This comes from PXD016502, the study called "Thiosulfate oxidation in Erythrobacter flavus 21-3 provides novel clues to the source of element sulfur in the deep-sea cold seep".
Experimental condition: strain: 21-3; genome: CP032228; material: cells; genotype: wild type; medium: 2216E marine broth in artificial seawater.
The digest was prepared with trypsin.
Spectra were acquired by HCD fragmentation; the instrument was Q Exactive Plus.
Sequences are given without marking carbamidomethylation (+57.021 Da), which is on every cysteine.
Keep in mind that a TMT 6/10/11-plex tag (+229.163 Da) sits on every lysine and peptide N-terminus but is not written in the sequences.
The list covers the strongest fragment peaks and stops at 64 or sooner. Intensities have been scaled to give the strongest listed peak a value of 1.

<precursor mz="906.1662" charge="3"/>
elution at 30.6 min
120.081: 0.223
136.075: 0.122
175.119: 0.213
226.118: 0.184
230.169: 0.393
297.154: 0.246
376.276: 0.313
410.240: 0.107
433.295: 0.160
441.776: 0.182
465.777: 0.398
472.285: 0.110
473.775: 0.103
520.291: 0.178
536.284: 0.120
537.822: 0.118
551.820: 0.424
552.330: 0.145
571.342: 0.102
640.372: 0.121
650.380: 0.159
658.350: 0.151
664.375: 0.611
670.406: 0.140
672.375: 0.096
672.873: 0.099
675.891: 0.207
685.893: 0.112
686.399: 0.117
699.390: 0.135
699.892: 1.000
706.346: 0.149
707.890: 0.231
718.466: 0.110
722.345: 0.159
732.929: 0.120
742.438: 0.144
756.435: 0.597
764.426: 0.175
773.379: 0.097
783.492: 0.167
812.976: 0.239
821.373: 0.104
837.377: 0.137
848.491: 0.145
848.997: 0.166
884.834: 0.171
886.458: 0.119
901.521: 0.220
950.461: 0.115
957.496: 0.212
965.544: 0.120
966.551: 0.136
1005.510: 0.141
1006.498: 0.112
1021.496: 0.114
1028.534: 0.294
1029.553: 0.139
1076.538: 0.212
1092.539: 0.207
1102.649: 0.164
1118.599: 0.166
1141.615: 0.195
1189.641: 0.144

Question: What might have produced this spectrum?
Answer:
1. MKPDTAPQALLAAIDADTM(+15.99)LR | near certain, 99%

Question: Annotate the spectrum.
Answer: y1 175.119; cleaved tag 230.169; internal-APQ 297.154; internal-PQAL 410.240; b4++ 465.777; y4-CH4SO 472.285; y4 536.284; b6++ 551.820; y6-CH4SO 658.350; b8++ 664.375; b9++ 699.892; b2 718.466; y6 722.345; b10++ 756.435; y7-CH4SO 773.379; b11++ 812.976; y7 837.377; b12++ 848.491; b12++ M+1 848.997; precursor-CH4SO+++ 884.834; y8-CH4SO 886.458; y8 950.461; y9-CH4SO 957.496; y9 1021.496; y10-CH4SO 1028.534; y10 1092.539; b18++ 1141.615

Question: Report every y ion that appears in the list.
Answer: y1, y4, y6, y7, y8, y9 and y10.